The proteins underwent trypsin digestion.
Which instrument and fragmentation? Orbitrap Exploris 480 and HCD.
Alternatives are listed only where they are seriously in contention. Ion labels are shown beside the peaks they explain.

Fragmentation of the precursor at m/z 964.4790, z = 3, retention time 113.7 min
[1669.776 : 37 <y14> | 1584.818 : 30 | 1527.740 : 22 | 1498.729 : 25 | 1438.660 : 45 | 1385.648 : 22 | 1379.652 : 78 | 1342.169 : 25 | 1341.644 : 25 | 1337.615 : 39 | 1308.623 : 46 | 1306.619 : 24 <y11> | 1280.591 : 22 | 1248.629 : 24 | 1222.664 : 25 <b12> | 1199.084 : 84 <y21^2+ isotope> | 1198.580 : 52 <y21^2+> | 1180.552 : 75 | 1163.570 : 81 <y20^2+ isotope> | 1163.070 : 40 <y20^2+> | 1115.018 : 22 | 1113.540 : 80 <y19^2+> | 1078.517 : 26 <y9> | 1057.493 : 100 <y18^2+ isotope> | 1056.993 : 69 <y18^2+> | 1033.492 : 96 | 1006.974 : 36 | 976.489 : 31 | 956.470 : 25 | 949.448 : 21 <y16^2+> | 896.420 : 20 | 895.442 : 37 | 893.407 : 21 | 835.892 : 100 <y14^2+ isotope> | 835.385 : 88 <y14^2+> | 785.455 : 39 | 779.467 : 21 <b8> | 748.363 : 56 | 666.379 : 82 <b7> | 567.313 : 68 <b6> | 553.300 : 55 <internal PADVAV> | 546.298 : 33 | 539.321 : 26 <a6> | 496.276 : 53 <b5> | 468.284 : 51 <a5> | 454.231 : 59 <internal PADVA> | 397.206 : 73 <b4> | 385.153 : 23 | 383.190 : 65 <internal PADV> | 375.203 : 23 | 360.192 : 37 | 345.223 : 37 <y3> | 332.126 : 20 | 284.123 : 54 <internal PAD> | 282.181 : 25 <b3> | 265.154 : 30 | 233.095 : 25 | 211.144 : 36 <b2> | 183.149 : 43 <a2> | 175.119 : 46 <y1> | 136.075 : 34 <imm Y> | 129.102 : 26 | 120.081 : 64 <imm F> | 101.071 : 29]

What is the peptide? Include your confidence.
- LPADVAVITNIDPEHLDHYGNFDAVR 99%

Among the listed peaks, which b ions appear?
b2, b3, b4, b5, b6, b7, b8 and b12.

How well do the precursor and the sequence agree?
m/z calculated: 964.4823. Resulting error: -3.4 ppm.

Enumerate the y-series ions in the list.
y1, y3, y9, y11, y14, y16, y18, y19, y20 and y21.